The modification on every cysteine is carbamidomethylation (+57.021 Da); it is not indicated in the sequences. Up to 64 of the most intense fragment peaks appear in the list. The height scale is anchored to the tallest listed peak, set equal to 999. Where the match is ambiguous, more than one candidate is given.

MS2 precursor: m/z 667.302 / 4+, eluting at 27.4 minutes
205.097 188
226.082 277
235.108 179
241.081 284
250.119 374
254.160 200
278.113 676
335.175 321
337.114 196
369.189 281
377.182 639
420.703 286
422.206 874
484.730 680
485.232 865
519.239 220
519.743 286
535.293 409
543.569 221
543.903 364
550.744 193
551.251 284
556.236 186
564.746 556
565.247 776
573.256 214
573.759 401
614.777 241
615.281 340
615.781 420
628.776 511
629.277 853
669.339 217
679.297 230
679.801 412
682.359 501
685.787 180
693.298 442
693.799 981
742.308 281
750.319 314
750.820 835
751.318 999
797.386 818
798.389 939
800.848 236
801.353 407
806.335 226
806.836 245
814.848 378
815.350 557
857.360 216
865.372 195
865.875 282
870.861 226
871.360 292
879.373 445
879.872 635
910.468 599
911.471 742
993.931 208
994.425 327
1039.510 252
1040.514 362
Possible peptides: {"RPDRGEEQCQENQELDFISGMK": "high, 99%"}
Theoretical neutral mass: 2665.1861 Da
Intensity explained: 33%
Cleavages seen: 15 of 21
Protein match: A-kinase anchor protein 4 (AKAP4, A0A8U0MUB6)
Fragment ions: 254.160 b2; 335.175 y3; 369.189 b3; 420.703 b7++; 422.206 y4; 484.730 b8++; 485.232 int(NQEL); 535.293 y5; 556.236 b9-NH3++; 564.746 b9++; 565.247 b9++ isotope; 628.776 b10++; 682.359 y6; 693.298 b11++; 750.319 b12++; 797.386 y7; 910.468 y8; 1039.510 y9

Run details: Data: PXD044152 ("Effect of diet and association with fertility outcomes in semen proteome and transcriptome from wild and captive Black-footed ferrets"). Derived from Mustela nigripes. Experimental condition: material: semen (pooled by diet group); method: C18 nanoLC 60 min, Orbitrap Exploris 480, data-dependent acquisition. Protease used: trypsin.